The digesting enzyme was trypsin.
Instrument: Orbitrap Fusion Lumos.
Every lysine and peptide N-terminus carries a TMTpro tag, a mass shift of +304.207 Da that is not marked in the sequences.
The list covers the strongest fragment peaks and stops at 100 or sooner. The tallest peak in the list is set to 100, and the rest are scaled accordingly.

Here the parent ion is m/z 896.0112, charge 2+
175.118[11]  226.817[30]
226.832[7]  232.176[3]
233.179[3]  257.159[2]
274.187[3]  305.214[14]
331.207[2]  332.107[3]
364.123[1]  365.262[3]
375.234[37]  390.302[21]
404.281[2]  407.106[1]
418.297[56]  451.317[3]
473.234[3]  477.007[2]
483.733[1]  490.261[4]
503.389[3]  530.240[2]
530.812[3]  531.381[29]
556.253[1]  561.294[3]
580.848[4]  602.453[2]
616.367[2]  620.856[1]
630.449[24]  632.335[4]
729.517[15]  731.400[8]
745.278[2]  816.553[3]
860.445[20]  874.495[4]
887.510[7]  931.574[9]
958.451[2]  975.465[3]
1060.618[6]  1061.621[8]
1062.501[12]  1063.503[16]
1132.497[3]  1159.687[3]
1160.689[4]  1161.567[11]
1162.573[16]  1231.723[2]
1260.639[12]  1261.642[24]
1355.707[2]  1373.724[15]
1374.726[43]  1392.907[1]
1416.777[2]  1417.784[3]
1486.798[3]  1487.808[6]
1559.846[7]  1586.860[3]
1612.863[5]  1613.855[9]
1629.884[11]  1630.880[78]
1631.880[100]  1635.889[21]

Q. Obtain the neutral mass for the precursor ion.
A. Taking the proton mass 1.00728 off the m/z and then multiplying by 2 gives 1790.008 Da.

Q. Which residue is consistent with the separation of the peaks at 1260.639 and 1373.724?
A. With a residue mass of 113.084, leucine or isoleucine (L/I) matches the gap of 113.085.

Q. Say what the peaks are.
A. 175.118: y1, 257.159: y2-NH3, 274.187: y2, 305.214: tag ion, 332.107: internal SDE, 375.234: y3, 390.302: a1, 418.297: b1, 473.234: y4-NH3, 490.261: y4, 503.389: a2, 531.381: b2, 561.294: y5, 602.453: a3, 630.449: b3, 632.335: y6, 729.517: b4, 731.400: y7, 816.553: b5, 860.445: y8, 931.574: b6, 958.451: y9-NH3, 975.465: y9, 1060.618: b7, 1062.501: y10, 1159.687: b8, 1161.567: y11, 1260.639: y12, 1355.707: y13-H2O, 1373.724: y13, 1416.777: b11, 1417.784: b11 M+1

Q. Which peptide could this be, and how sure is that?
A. IIVVSDEVAADTVR
Probability: 0.99
Not ruled out: none found

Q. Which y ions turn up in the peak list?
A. y1, y2, y3, y4, y5, y6, y7, y8, y9, y10, y11, y12 and y13.

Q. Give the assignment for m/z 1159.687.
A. m/z 1159.687 corresponds to b8, i.e. the first 8 residues (IIVVSDEV), charge 1+.

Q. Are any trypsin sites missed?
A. There are none.